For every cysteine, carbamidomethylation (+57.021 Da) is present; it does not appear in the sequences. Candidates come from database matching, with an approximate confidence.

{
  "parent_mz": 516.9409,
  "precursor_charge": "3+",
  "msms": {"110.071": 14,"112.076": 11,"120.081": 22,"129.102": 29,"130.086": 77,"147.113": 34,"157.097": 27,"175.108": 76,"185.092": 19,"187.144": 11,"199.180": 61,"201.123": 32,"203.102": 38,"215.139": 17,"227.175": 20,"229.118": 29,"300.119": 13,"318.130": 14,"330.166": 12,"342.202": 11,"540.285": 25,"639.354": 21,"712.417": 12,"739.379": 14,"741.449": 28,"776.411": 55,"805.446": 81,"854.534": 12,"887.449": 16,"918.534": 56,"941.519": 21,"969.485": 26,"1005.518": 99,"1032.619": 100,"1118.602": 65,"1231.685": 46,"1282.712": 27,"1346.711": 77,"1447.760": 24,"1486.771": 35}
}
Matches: {"TTDLITQHVFM[Oxidation]VK": "confident, 99%"}
Monoisotopic mass: 1547.8018 Da; Matched intensity: 72%; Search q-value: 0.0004
Ion assignments:
| m/z | ion |
|---|---|
| 110.07 | immonium H |
| 120.08 | immonium F |
| 129.10 | y1-H2O |
| 130.09 | y1-NH3 |
| 147.11 | y1 |
| 175.11 | a2 |
| 185.09 | b2-H2O |
| 187.14 | internal IT-CO |
| 199.18 | internal LI-CO |
| 201.12 | internal DL-CO |
| 203.10 | b2 |
| 215.14 | internal IT |
| 227.18 | internal LI |
| 229.12 | internal DL |
| 300.12 | b3-H2O |
| 318.13 | b3 |
| 330.17 | internal TDL |
| 342.20 | internal DLI |
| 540.29 | y4 |
| 639.35 | y5 |
| 712.42 | y6-CH4SO |
| 776.41 | y6 |
| 887.45 | y7-NH3 |
| 941.52 | y8-CH4SO |
| 1005.52 | y8 |
| 1118.60 | y9 |
| 1231.69 | y10 |
| 1282.71 | y11-CH4SO |
| 1346.71 | y11 |
| 1447.76 | y12 |

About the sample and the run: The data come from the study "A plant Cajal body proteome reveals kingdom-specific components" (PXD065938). The origin of the sample is Nicotiana benthamiana. Sample details: material: leaf nuclear fractions and isolated Cajal bodies; extract: fluorescence-activated sorted nuclei and particles, crosslink reversed; method: label-free, Orbitrap Exploris 480, top20 HCD; pooled peak list. Peptides were generated by digestion with trypsin. Processing: isotope clusters collapsed and converted to charge 1; other peaks left as measured.